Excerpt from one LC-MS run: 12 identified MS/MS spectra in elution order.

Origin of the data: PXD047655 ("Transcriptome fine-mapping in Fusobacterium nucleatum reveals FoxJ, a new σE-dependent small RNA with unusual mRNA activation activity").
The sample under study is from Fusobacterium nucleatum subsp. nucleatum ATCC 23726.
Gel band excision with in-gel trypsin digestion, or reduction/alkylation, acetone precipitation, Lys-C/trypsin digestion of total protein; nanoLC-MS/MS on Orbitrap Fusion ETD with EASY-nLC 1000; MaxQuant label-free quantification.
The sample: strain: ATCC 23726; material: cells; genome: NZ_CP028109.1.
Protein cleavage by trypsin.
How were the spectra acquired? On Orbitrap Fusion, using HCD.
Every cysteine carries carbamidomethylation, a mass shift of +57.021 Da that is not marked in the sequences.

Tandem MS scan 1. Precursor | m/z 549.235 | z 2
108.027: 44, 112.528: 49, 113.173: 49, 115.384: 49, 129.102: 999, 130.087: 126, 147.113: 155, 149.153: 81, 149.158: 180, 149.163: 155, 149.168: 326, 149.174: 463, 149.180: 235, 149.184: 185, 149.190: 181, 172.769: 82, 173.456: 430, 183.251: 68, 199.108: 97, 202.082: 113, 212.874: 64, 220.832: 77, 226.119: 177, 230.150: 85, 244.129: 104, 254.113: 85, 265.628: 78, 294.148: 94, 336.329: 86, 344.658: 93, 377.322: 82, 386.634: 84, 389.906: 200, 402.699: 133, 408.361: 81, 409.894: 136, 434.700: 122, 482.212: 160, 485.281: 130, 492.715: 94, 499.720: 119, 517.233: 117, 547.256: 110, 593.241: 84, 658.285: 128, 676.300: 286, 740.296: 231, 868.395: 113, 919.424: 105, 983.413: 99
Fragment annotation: 129.102 y1-H2O; 676.300 y6-CH4SO; 740.296 y6; 482.212 y4; 147.113 y1; 402.699 y7-CH4SO²⁺; 130.087 y1-NH3; 434.700 y7²⁺; 517.233 p-CH4SO²⁺; 202.082 a2; 868.395 y7; 547.256 y5-CH4SO; 919.424 y8-CH4SO; 983.413 y8; 294.148 y2; 230.150 y2-CH4SO; 593.241 y5-H2O
Proposed peptide: NDKEEGMM[+15.9949]K
Estimated probability: 90%
Alternative assignments: NDKEEGM[+15.9949]MK (5%)
Elemental formula: C42H72N12O18S2; Explained intensity: 41%; Bond coverage: 6 of 8; Neutral mass: 1096.455 Da; Stretches of unproven order: G6-M7

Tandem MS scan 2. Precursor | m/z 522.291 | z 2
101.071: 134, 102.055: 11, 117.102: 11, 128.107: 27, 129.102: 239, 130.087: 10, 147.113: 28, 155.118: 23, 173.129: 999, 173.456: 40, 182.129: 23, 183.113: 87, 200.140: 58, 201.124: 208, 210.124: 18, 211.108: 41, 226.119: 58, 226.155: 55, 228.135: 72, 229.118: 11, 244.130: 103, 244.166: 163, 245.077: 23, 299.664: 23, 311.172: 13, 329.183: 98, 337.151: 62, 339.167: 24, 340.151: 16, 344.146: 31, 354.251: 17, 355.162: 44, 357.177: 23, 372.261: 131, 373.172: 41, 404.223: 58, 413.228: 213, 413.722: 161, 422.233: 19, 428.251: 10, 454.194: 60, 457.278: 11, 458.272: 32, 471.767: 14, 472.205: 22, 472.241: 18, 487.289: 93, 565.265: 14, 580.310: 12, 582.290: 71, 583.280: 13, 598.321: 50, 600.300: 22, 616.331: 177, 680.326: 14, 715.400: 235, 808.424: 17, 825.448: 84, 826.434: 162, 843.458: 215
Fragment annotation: 173.129 a2; 129.102 y1-H2O; 715.400 y6; 843.458 y7; 413.228 y7-H2O²⁺; 201.124 b2; 616.331 y5; 244.166 y2; 826.434 y7-NH3; 413.722 y7-NH3²⁺; 101.071 Q immonium; 372.261 y3; 244.130 internal DK; 329.183 b3; 487.289 y4; 183.113 b2-H2O; 825.448 y7-H2O; 228.135 internal VQ; 200.140 internal VQ-CO; 226.155 y2-H2O; 598.321 y5-H2O; 355.162 internal EDK-H2O; 373.172 internal EDK; 211.108 internal VE-H2O; 344.146 internal VED; 147.113 y1; 339.167 internal QVE-H2O; 299.664 y5-H2O²⁺; 245.077 internal ED; 357.177 internal QVE; 472.205 internal QVED; 422.233 y7²⁺; 472.241 internal VEDK; 354.251 y3-H2O; 471.767 y8²⁺; 311.172 b3-H2O; 102.055 E immonium; 229.118 internal VE; 428.251 b4; 130.087 y1-NH3
Proposed peptide: TVQVEDKPK
Estimated probability: 99%
Elemental formula: C45H78N12O16; Explained intensity: 87%; Bond coverage: 8 of 8; Neutral mass: 1042.567 Da; Stretches of unproven order: none

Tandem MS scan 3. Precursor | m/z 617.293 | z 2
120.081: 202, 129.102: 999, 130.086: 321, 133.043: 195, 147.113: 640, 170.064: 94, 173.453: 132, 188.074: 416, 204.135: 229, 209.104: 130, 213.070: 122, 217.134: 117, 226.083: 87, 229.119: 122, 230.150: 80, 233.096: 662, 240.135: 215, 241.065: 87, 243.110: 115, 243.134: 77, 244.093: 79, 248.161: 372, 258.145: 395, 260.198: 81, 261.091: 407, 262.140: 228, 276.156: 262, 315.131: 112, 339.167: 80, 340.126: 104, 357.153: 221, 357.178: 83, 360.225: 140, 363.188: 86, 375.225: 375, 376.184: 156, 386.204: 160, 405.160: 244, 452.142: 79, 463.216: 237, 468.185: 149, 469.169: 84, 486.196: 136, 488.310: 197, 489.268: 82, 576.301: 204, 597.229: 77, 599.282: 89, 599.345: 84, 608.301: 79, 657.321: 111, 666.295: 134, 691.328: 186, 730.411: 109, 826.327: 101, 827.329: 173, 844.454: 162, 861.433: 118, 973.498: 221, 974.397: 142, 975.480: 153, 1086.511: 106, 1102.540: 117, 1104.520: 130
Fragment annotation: 129.102 y1-H2O; 233.096 a2; 147.113 y1; 261.091 b2; 258.145 y2-H2O; 375.225 y3; 130.086 y1-NH3; 276.156 y2; 973.498 y8; 357.153 internal NNQ; 488.310 y4; 844.454 y7; 486.196 internal ENNQ; 1102.540 y9; 730.411 y6; 599.345 y5-NH3
Proposed peptide: MEENNQIVEK
Estimated probability: 99%
Elemental formula: C50H84N14O20S; Explained intensity: 44%; Bond coverage: 8 of 9; Neutral mass: 1232.571 Da; Stretches of unproven order: N5-Q6
Probably mixed in: KENGIDLSNDK, charge 2, m/z 616.81; its peaks: 262.140 y2; 376.184 y3; 463.216 y4; 576.301 y5; 657.321 b6; 691.328 y6; 861.433 y8; 975.480 y9; 1086.511 b10; 1104.520 y10

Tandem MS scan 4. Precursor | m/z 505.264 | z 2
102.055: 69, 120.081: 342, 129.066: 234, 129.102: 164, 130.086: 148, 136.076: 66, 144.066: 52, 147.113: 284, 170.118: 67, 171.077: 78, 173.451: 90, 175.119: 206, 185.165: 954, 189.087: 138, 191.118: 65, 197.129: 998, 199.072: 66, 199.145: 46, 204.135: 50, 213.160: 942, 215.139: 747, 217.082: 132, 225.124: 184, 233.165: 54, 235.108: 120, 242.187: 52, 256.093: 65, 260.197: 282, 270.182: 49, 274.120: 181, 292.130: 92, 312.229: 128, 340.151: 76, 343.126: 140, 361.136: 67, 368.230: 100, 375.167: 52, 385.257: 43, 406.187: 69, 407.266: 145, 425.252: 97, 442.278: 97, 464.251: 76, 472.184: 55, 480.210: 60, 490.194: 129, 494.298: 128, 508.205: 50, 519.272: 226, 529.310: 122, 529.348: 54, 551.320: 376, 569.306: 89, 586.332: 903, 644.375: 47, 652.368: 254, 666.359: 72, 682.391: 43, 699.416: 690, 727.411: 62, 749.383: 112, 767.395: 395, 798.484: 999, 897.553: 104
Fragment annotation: 215.139 a2; 767.395 y7; 551.320 y5; 120.081 F immonium; 147.113 y1; 260.197 y2; 652.368 y6; 225.124 b2-H2O; 274.120 internal GSF-H2O; 129.102 y1-H2O; 130.086 y1-NH3; 407.266 y3; 494.298 y4; 749.383 y7-H2O; 292.130 internal GSF; 340.151 b3-H2O; 102.055 a1; 361.136 internal DTGS; 242.187 y2-H2O
Proposed peptide: EIDTGSFLK
Estimated probability: 99%
Elemental formula: C45H72N10O16; Explained intensity: 31%; Bond coverage: 7 of 8; Neutral mass: 1008.513 Da; Stretches of unproven order: E1-I2

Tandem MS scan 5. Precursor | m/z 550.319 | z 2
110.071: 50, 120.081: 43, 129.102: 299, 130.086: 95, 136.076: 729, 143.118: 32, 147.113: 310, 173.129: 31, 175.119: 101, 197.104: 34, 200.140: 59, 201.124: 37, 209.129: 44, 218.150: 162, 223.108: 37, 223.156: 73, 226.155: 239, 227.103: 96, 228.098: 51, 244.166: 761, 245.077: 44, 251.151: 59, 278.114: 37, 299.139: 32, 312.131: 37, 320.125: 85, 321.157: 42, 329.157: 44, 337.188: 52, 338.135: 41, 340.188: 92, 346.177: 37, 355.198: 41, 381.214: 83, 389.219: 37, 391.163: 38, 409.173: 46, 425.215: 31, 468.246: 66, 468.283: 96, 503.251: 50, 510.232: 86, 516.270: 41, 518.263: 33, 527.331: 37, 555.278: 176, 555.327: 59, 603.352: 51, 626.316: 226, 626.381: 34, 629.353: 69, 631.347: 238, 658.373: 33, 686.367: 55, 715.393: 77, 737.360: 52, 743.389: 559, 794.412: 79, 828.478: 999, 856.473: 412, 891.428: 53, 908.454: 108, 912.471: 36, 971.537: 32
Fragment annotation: 828.478 a8; 244.166 y2; 743.389 b7; 856.473 b8; 147.113 y1; 129.102 y1-H2O; 130.086 y1-NH3; 715.393 a7; 555.327 b5; 686.367 b6; 329.157 b3; 527.331 a5; 312.131 b3-NH3; 197.104 b2-NH3; 658.373 a6; 425.215 b4-NH3
Proposed peptide: GRDLLMGLPK
Estimated probability: 99%
Elemental formula: C48H86N14O13S; Explained intensity: 48%; Bond coverage: 6 of 9; Neutral mass: 1098.623 Da; Stretches of unproven order: G1-D3
Probably mixed in: KPEIYYNIASSYAK, charge 3, m/z 549.62; its peaks: 218.150 y2; 226.155 b2; 355.198 b3; 381.214 y3; 468.246 y4; 468.283 b4; 555.278 y5; 626.316 y6; 631.347 b5; 794.412 b6; 908.454 b7

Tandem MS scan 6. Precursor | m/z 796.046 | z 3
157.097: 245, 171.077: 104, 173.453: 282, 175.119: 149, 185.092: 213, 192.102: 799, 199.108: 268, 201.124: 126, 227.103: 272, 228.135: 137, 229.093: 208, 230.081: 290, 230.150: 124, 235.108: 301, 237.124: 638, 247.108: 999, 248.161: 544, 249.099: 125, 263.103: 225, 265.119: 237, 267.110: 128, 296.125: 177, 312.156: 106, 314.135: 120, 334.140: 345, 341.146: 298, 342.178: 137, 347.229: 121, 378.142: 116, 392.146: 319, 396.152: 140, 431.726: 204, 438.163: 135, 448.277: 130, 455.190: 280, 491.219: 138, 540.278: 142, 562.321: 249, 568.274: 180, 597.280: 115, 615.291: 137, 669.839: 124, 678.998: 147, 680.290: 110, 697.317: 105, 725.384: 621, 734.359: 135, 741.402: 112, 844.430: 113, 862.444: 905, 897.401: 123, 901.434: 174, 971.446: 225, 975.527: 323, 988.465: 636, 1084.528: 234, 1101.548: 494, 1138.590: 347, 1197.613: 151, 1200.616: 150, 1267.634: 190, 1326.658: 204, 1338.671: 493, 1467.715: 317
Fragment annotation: 247.108 b2-H2O; 862.444 y7; 237.124 a2; 725.384 y6; 248.161 y2; 1338.671 y11; 1138.590 y9; 334.140 b3-H2O; 975.527 y8; 1467.715 y12; 341.146 internal PEN; 455.190 internal PENN; 227.103 internal PE; 199.108 internal PE-CO; 562.321 y5; 157.097 internal SP-CO; 265.119 b2; 185.092 internal SP; 229.093 internal NN; 431.726 y7²⁺; 1267.634 y10; 568.274 internal PENNL; 296.125 internal SPE-H2O; 678.998 y17³⁺; 228.135 internal NL; 342.178 internal NNL; 734.359 y12²⁺; 448.277 y4; 201.124 internal TV; 669.839 y11²⁺; 230.150 y2-H2O; 347.229 y3; 314.135 internal SPE; 844.430 y7-H2O; 697.317 internal PENNLE
Proposed peptide: YTSPENNLEAEYIHYNTVTK
Estimated probability: 99%
Elemental formula: C106H156N26O37; Explained intensity: 61%; Bond coverage: 13 of 19; Neutral mass: 2385.116 Da; Stretches of unproven order: Y1-T2, P4-L8, T19-K20

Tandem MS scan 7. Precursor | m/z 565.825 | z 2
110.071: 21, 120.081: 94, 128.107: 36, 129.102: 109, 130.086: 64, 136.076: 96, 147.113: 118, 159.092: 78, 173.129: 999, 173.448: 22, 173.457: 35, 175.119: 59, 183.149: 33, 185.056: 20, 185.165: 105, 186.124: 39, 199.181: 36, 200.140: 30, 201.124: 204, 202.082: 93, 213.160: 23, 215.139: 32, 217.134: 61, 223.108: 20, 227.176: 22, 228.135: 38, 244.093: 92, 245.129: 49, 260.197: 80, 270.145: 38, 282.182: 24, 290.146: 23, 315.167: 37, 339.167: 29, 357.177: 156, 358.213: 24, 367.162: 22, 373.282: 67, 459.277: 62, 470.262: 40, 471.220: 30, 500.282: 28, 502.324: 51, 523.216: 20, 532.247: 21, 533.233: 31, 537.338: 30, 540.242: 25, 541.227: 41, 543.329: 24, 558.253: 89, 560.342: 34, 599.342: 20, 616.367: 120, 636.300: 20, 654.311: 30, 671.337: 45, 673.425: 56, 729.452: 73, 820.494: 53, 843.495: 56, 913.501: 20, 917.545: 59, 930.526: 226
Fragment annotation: 173.129 a2; 930.526 y8; 201.124 b2; 357.177 internal INE; 616.367 y5; 147.113 y1; 129.102 y1-H2O; 202.082 internal SN; 244.093 internal NE; 260.197 y2; 729.452 y6; 373.282 y3; 130.086 y1-NH3; 843.495 y7; 502.324 y4; 470.262 internal INEL; 270.145 b3-H2O; 228.135 internal NI; 315.167 internal LSN; 199.181 internal LL-CO; 471.220 internal NINE; 200.140 internal NI-CO; 339.167 internal INE-H2O; 227.176 internal LL; 913.501 y8-NH3; 599.342 y5-NH3
Proposed peptide: SLSNINELLK
Estimated probability: 99%
Elemental formula: C49H87N13O17; Explained intensity: 64%; Bond coverage: 8 of 9; Neutral mass: 1129.635 Da; Stretches of unproven order: S1-L2

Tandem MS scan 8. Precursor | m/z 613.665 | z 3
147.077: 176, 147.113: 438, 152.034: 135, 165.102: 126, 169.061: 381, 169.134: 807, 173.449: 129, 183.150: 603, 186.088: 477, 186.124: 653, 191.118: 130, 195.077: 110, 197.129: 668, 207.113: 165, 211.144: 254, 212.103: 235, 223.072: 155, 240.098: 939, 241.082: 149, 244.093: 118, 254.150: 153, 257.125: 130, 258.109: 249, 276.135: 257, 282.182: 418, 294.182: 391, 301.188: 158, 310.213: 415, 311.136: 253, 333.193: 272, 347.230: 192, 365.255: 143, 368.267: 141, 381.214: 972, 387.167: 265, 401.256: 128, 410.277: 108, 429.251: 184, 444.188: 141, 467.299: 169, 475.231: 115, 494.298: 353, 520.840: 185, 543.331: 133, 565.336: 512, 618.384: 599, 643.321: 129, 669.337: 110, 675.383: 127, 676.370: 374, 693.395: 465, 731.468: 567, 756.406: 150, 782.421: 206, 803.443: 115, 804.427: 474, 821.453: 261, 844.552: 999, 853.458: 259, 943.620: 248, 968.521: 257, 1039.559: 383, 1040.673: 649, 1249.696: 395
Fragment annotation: 381.214 y3; 240.098 b2-H2O; 565.336 y5; 804.427 y7-NH3; 693.395 y6; 147.113 y1; 282.182 internal PIA; 1249.696 y11; 294.182 y2; 1039.559 y9; 676.370 y6-NH3; 494.298 y4; 333.193 internal FGK; 387.167 b3-H2O; 821.453 y7; 853.458 b8-H2O; 968.521 y8; 258.109 b2; 782.421 b7-H2O; 429.251 internal PIAF; 241.082 b2-NH3; 444.188 b4-H2O; 675.383 y6-H2O; 475.231 internal AFQQ; 803.443 y7-H2O; 669.337 b6-H2O; 410.277 internal KPIA
Proposed peptide: EQFGKPIAFQQAISFK
Estimated probability: 99%
Elemental formula: C87H131N21O23; Explained intensity: 45%; Bond coverage: 11 of 15; Neutral mass: 1837.973 Da; Stretches of unproven order: E1-Q2, F3-K5, P6-I7
Probably mixed in: GQPVLIGTISIK, charge 2, m/z 613.38; its peaks: 186.088 b2; 347.230 y3; 618.384 y6; 731.468 y7; 844.552 y8; 943.620 y9; 1040.673 y10

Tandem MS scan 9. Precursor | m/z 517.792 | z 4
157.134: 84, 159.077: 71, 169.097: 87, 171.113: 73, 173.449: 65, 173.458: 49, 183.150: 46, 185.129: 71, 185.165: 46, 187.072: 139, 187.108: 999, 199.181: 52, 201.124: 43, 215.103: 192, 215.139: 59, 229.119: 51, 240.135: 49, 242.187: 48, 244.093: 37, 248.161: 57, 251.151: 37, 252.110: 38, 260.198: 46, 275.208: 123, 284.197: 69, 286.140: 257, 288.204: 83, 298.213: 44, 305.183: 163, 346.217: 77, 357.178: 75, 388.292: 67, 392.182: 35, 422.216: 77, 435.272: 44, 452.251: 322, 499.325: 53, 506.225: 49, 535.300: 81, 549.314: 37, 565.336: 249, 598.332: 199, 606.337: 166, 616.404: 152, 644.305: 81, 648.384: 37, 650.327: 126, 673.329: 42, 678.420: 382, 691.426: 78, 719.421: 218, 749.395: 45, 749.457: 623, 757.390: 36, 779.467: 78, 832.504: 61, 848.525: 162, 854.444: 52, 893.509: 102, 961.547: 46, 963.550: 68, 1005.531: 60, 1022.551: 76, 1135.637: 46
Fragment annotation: 187.108 a2; 286.140 b3; 215.103 b2; 616.404 y5; 275.208 y2; 893.509 y7; 779.467 y6; 422.216 internal IHNG; 1022.551 y8; 357.178 internal IEN; 284.197 internal VAL; 388.292 y3; 1005.531 y8-NH3; 499.325 y4-H2O; 506.225 internal ENYV; 1135.637 y9; 435.272 internal ALIH; 298.213 internal ALI; 392.182 internal YVE
Proposed peptide: DVALIHNGIIENYVEIKK
Estimated probability: 99%
Elemental formula: C94H154N24O28; Explained intensity: 36%; Bond coverage: 9 of 17; Neutral mass: 2067.139 Da; Stretches of unproven order: D1-V2, L4-I9, V14-E15

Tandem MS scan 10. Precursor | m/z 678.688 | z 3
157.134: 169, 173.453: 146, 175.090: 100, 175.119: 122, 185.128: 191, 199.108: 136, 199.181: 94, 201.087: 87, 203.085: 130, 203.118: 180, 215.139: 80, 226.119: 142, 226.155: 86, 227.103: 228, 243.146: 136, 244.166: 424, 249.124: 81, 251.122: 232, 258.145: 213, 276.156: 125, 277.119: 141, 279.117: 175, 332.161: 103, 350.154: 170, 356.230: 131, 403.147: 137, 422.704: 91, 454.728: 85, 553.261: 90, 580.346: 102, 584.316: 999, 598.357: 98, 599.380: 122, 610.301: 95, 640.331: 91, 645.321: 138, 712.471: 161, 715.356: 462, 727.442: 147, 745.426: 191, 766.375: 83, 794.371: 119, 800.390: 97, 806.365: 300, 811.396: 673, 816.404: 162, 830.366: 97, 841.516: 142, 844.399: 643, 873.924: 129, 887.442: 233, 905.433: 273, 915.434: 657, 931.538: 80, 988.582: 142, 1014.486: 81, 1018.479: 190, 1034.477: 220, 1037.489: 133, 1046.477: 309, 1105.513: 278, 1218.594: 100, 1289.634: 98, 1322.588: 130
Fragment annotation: 584.316 b6; 915.434 b9; 844.399 b8; 715.356 b7; 244.166 y2; 1046.477 b10; 887.442 b16-NH3²⁺; 1018.479 a10; 350.154 internal AMF; 816.404 a8; 712.471 y6; 988.582 y8; 841.516 y7; 356.230 internal LNK; 1322.588 b12; 873.924 y16-H2O²⁺; 422.704 b8²⁺; 226.155 y2-H2O
Proposed peptide: RIAAGDMEAMFELNKLPK
Estimated probability: 99%
Elemental formula: C89H148N24O26S2; Explained intensity: 43%; Bond coverage: 8 of 17; Neutral mass: 2033.042 Da; Stretches of unproven order: R1-D6, L13-L16, P17-K18

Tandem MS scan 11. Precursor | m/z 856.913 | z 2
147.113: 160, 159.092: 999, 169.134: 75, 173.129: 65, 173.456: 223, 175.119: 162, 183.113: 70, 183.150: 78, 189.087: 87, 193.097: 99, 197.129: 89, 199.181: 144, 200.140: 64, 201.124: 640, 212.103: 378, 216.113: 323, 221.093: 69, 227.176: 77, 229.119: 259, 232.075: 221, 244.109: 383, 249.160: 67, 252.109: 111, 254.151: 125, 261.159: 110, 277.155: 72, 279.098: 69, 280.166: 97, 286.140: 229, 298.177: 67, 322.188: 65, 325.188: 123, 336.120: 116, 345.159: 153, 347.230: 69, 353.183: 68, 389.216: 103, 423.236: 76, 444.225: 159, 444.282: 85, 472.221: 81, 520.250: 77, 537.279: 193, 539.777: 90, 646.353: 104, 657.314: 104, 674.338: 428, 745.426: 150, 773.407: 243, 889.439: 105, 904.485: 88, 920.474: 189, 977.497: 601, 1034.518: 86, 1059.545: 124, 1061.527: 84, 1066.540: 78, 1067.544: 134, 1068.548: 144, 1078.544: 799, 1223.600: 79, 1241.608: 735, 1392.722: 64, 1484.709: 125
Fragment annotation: 159.092 W immonium; 1078.544 y9; 1241.608 y10; 201.124 a2; 977.497 y8; 674.338 y5; 244.109 internal GW; 216.113 internal GW-CO; 229.119 b2; 773.407 y6; 286.140 b3; 537.279 y4; 920.474 y7; 175.119 y1; 444.225 a4; 1484.709 y12; 252.109 internal HN; 657.314 y5-NH3; 539.777 y9²⁺; 1061.527 y9-NH3; 472.221 b4; 1223.600 y10-H2O; 520.250 y4-NH3; 423.236 y3; 322.188 y2
Proposed peptide: DIGWYTGFVHNTFR
Estimated probability: 99%
Elemental formula: C81H109N21O21; Explained intensity: 63%; Bond coverage: 12 of 13; Neutral mass: 1711.811 Da; Stretches of unproven order: D1-I2
Probably mixed in: ACLFYGLGADGTVGANK, charge 2, m/z 857.42; its peaks: 147.113 y1; 232.075 b2; 345.159 b3; 389.216 y4; 646.353 y7; 889.439 y10; 1059.545 y12

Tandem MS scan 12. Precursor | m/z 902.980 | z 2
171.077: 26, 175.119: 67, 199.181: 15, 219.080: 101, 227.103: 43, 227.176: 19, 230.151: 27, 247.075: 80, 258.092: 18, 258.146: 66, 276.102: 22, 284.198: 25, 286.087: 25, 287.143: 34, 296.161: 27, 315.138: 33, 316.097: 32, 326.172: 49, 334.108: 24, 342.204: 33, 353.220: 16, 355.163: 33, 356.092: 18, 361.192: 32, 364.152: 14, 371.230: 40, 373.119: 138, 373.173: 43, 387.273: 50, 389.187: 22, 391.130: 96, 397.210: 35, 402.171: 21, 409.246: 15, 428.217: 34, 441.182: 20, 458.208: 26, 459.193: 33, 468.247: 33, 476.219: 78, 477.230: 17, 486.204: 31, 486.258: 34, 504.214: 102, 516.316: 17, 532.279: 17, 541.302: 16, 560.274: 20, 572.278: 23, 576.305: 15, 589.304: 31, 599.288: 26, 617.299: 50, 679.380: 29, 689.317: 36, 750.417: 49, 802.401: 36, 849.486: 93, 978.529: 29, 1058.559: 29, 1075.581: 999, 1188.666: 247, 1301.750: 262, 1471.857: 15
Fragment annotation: 1075.581 y9; 1301.750 y11; 1188.666 y10; 373.119 b4-H2O; 504.214 b5; 219.080 a2; 391.130 b4; 849.486 y7; 247.075 b2; 476.219 a5; 175.119 y1; 258.146 internal SGI; 617.299 b6; 387.273 y3; 750.417 y6; 326.172 internal PEV; 227.103 internal PE; 371.230 internal SGIL; 689.317 internal PEVAYE; 397.210 internal PEVA; 342.204 internal ELV; 316.097 b3-H2O; 589.304 a6; 486.204 b5-H2O; 1058.559 y9-NH3; 978.529 y8; 679.380 y5; 599.288 b6-H2O; 284.198 internal GIL; 334.108 b3; 276.102 internal MSG; 389.187 internal MSGI; 560.274 internal PEVAY; 227.176 internal IL; 258.092 internal MSG-H2O; 516.316 y4; 1471.857 y13; 199.181 internal IL-CO; 364.152 internal AYE
Proposed peptide: DMSGILLPEVAYELVR
Estimated probability: 99%
Elemental formula: C81H133N19O25S; Explained intensity: 83%; Bond coverage: 13 of 15; Neutral mass: 1803.945 Da; Stretches of unproven order: D1-M2, L14-V15